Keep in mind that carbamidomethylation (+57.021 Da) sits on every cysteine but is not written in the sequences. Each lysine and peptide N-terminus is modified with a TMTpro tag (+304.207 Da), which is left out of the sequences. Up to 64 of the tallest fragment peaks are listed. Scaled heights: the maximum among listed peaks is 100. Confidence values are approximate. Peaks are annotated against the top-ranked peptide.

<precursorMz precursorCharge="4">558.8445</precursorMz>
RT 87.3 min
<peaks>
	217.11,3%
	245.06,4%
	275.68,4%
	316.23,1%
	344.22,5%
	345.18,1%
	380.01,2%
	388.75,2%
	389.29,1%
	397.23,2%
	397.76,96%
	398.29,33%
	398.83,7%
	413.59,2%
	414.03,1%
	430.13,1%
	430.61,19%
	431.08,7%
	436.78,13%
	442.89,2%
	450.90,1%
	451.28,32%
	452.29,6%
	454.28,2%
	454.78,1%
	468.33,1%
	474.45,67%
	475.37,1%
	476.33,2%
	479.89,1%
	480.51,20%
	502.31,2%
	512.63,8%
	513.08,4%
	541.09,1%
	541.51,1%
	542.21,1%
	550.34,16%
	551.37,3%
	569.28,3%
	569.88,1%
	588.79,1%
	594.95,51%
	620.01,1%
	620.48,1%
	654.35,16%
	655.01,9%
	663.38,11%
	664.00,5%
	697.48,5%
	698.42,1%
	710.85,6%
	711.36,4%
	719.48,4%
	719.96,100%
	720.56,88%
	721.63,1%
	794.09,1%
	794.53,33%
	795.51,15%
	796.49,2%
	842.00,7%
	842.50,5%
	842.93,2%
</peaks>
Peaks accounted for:
* 719.96 = b_7++
* 397.76 = y_4++
* 794.53 = y_4
* 451.28 = y_1
* 654.35 = b_6-H2O++
* 550.34 = y_2
* 795.51 = y_4 isotope
* 663.38 = b_6++
* 842.00 = b_9++
* 452.29 = y_1 isotope
* 697.48 = y_3
* 275.68 = y_2++
* 551.37 = y_2 isotope
* 454.28 = y_5++
* 476.33 = b_3++
* 698.42 = y_3 isotope
Best candidate: DKVWTSLPFVK
Confidence in the match: high, 99%
Monoisotopic mass: 2231.3500 Da
Error: -0.5 ppm
Share of listed intensity explained: 46%
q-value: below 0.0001
Neutral mass: 2231.349 Da
Residues whose order the peaks leave open: D1-V3, W4-S6

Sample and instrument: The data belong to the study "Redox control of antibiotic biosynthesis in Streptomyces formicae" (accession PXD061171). The sample comes from Streptomyces formicae. Biomass from SFM agar (5 days, cellophane) lysed in SDS, chloroform/methanol precipitation, trypsin digestion in SDC, TMT16plex labelling, pooled, high-pH reversed-phase fractionation, LC-MS/MS on Orbitrap Eclipse. Experimental condition: material: whole-cell biomass; medium: SFM agar; time: 5 days growth. Proteolytic enzyme: trypsin. Peptides were fragmented with CID and the spectra were recorded on Orbitrap Eclipse. Fragment tolerance: 0.5 m/z.